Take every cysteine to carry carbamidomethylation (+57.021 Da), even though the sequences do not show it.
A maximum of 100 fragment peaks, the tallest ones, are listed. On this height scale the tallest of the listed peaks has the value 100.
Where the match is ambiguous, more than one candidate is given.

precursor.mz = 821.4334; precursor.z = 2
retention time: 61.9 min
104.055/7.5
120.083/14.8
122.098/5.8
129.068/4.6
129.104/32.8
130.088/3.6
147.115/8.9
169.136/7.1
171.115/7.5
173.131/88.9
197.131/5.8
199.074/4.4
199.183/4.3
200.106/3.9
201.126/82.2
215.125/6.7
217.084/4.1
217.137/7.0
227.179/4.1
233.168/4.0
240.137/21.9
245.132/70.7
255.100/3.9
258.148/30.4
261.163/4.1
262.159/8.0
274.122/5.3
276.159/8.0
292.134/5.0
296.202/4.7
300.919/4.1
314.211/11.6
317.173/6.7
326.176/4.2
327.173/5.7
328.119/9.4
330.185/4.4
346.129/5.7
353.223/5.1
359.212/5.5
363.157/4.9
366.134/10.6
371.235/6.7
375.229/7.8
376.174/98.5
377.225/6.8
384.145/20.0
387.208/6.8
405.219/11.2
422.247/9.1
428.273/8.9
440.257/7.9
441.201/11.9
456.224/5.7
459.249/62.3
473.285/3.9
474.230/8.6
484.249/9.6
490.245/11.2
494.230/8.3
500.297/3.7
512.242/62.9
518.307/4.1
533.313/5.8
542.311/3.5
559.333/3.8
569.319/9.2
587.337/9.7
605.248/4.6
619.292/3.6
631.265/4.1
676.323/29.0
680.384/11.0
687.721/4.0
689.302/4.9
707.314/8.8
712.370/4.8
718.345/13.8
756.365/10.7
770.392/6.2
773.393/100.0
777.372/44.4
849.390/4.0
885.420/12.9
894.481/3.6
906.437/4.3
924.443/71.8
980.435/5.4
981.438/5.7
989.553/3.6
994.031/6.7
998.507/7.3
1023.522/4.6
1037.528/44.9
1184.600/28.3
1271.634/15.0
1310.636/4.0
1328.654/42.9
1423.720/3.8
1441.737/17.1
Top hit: SILGSFLFTGEDVEK, 0.99
Formula: C75H116N16O25
Monoisotopic mass: 1640.8298 Da
Mass error: +13.7 ppm
Intensity explained: 45%
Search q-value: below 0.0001
Measured neutral mass: 1640.852 Da
Residues the ladder does not order: S1-I2, G10-D12
Annotated peaks: 147.115 y(1) | 276.159 y(2) | 375.229 y(3) | 676.323 y(6) | 777.372 y(7) | 924.443 y(8) | 1037.528 y(9) | 1184.600 y(10) | 1271.634 y(11) | 1328.654 y(12) | 1441.737 y(13) | 201.126 b(2) | 314.211 b(3) | 371.235 b(4) | 129.104 y(1)-H2O | 130.088 y(1)-NH3 | 258.148 y(2)-H2O | 906.437 y(8)-H2O | 1310.636 y(12)-H2O | 1423.720 y(13)-H2O | 712.370 y(13)-H2O²⁺ | 296.202 b(3)-H2O | 353.223 b(4)-H2O | 440.257 b(5)-H2O | 173.131 a(2) | 171.115 int LG | 199.183 int IL-CO | 227.179 int IL | 233.168 int FL-CO | 261.163 int FL | 274.122 int GSF-H2O | 292.134 int GSF | 405.219 int LGSF | 120.083 imm F
Probable second peptide in the scan: AGAPTDM(+15.99)TIQALLPHLDKGDILIDGGNTFFK/4 at m/z 822.19, with 129.068 b(2) | 200.106 b(3) | 770.392 y(7) | 885.420 y(8) | 998.507 y(9)

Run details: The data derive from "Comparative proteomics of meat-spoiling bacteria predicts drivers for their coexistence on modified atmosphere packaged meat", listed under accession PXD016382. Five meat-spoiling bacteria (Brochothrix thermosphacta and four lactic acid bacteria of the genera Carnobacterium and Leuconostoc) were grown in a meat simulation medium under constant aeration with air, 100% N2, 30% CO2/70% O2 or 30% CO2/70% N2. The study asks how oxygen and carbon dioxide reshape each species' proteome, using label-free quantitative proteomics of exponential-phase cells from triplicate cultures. Cells lysed in 8 M urea by bead beating, reduced (DTT), alkylated (chloroacetamide), trypsin digested, desalted; nanoLC C18 50 min gradient on Q Exactive HF-X, DDA, HCD, positive mode, label-free quantification. Sample details: material: bacterial cells; medium: meat simulation medium; time: exponential growth phase. The proteins were cleaved with trypsin. MS instrument: Q Exactive HF-X | fragmentation: HCD.